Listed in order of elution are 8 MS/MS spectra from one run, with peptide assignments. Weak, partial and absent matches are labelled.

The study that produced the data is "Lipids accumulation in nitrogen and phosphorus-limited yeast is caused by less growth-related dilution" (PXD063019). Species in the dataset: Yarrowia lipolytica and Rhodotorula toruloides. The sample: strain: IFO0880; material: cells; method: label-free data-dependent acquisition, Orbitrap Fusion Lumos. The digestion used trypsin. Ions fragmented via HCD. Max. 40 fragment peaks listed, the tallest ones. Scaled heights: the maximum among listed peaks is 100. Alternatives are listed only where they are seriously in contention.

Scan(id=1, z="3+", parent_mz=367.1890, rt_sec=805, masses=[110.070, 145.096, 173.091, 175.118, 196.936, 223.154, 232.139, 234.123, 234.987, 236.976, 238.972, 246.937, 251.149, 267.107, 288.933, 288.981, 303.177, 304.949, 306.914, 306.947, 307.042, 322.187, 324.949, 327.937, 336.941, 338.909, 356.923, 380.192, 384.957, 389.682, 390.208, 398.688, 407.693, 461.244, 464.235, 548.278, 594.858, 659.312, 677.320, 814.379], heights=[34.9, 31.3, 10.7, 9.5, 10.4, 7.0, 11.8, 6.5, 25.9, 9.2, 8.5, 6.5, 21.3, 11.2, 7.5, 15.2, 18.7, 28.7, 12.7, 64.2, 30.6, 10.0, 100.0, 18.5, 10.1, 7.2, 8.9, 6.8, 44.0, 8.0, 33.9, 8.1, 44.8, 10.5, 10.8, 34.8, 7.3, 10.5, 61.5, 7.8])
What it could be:
  TALHESASAGR | very strong, 99%
Explained intensity: 48%; Bond coverage: 9 of 10; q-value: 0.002; Measured neutral mass: 1098.545 Da
Annotated peaks: imm H = 110.070 | a2 = 145.096 | b2 = 173.091 | y1 = 175.118 | LH-CO internal = 223.154 | y2 = 232.139 | LH internal = 251.149 | HE internal = 267.107 | y3 = 303.177 | ALH internal = 322.187 | LHE internal = 380.192 | y4 = 390.208 | y8-H2O++ = 398.688 | y8++ = 407.693 | y5 = 461.244 | y9++ = 464.235 | y6 = 548.278 | y7-H2O = 659.312 | y7 = 677.320 | y8 = 814.379

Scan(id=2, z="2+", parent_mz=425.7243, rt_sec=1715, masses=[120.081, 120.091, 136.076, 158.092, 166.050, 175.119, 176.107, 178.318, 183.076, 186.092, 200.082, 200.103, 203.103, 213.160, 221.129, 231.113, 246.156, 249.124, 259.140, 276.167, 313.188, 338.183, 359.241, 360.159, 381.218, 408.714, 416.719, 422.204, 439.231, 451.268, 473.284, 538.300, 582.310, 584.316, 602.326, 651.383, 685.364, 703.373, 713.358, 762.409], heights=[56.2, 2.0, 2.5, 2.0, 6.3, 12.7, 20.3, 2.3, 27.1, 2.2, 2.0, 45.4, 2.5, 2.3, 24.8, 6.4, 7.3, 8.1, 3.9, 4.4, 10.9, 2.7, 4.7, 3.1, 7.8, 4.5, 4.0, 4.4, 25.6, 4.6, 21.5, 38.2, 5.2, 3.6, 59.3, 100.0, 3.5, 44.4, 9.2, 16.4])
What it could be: unidentified
Measured neutral mass: 849.434 Da

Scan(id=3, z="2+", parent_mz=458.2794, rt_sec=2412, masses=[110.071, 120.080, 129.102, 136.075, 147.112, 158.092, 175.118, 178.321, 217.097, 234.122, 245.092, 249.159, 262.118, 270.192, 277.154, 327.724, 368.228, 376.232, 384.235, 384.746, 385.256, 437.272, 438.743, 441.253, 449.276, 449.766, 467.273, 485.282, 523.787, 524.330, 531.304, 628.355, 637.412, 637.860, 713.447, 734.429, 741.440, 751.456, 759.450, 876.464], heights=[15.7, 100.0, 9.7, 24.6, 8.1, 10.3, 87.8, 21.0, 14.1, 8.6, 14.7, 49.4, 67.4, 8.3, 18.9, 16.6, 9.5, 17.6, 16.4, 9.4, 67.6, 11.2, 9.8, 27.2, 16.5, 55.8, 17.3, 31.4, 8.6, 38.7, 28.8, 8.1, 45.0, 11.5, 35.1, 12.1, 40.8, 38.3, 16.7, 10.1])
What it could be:
  FNIRPLR | moderate, 75%
Measured neutral mass: 914.544 Da
Annotated peaks: imm F = 120.080 | y1-NH3 = 158.092 | y1 = 175.118 | a2 = 234.122 | b2-NH3 = 245.092 | b2 = 262.118 | y2-H2O = 270.192 | y5++ = 327.724 | y3-NH3 = 368.228 | y6-NH3++ = 376.232 | NIR internal = 384.235 | y6++ = 384.746 | y3 = 385.256 | p-H2O++ = 449.276 | p-NH3++ = 449.766 | y4-NH3 = 524.330 | b4 = 531.304 | b5 = 628.355 | y5-NH3 = 637.412 | a6 = 713.447 | b6 = 741.440 | y6-NH3 = 751.456

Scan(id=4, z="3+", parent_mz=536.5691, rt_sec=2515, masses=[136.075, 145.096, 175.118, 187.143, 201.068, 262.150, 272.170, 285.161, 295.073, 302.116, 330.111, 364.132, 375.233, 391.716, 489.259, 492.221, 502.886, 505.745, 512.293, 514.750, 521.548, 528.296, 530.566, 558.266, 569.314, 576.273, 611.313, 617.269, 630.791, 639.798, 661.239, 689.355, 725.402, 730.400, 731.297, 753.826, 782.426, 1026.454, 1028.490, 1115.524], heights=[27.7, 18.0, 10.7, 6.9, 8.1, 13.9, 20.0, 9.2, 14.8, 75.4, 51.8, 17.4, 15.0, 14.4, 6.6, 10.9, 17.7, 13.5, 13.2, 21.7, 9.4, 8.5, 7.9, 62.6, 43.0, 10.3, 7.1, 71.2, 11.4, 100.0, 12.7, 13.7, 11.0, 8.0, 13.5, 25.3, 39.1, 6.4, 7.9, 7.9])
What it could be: unidentified
Measured neutral mass: 1606.685 Da

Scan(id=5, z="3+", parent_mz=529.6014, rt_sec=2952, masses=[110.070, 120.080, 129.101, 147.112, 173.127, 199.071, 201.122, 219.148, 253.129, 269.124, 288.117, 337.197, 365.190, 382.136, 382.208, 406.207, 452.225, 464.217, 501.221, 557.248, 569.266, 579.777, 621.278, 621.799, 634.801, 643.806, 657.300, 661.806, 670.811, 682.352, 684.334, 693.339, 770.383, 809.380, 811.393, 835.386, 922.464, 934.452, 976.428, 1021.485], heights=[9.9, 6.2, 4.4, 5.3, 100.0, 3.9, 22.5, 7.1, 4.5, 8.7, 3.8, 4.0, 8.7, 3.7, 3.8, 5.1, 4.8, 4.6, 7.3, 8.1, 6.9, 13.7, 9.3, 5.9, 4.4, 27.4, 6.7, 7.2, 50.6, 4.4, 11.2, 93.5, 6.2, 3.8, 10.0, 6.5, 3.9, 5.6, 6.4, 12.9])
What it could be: unknown
Measured neutral mass: 1585.782 Da

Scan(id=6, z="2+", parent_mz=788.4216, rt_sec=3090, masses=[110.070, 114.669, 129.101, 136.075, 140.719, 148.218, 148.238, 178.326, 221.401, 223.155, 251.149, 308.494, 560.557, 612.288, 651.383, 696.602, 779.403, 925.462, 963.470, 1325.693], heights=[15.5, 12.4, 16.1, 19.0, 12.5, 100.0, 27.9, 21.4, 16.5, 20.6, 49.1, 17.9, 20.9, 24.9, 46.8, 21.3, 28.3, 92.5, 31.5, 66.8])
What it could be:
  HLSSLLPSPDSPTPK | weak, 60%
Measured neutral mass: 1574.829 Da
Annotated peaks: imm H = 110.070 | y1-H2O = 129.101 | a2 = 223.155 | b2 = 251.149 | b6 = 651.383 | p-H2O++ = 779.403 | y9 = 925.462 | y13 = 1325.693

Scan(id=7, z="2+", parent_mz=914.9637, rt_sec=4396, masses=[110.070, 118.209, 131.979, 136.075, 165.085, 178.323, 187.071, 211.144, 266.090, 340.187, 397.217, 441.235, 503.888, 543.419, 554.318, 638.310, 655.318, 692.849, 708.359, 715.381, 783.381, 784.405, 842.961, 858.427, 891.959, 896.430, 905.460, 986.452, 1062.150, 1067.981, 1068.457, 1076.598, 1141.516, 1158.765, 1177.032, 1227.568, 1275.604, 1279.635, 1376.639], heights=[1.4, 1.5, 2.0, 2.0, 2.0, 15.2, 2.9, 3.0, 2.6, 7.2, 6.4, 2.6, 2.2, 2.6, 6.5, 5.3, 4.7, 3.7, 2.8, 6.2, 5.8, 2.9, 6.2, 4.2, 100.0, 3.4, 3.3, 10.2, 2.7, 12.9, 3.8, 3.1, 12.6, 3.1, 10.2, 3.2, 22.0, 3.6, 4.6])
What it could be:
  LPELTPPEEDDVVTFK | strong, 90%
Explained intensity: 18%; Bond coverage: 5 of 15; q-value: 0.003; Measured neutral mass: 1827.913 Da
Annotated peaks: b2 = 211.144 | b3 = 340.187 | b5 = 554.318 | y11++ = 638.310 | y15++ = 858.427 | y11 = 1275.604 | y12 = 1376.639

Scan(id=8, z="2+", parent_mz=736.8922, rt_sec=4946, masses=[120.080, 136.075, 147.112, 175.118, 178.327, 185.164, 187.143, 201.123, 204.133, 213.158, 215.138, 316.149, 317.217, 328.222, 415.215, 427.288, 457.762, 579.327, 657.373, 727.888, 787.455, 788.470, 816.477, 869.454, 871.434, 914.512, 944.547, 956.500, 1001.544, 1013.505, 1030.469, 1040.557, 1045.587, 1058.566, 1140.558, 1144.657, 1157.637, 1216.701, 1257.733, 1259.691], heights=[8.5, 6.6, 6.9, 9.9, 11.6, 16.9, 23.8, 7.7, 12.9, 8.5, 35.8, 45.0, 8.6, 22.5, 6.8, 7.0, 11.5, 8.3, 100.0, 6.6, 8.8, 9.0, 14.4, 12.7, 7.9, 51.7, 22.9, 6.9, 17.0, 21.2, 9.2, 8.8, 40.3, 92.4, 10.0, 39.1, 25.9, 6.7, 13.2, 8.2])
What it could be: none found
Measured neutral mass: 1471.770 Da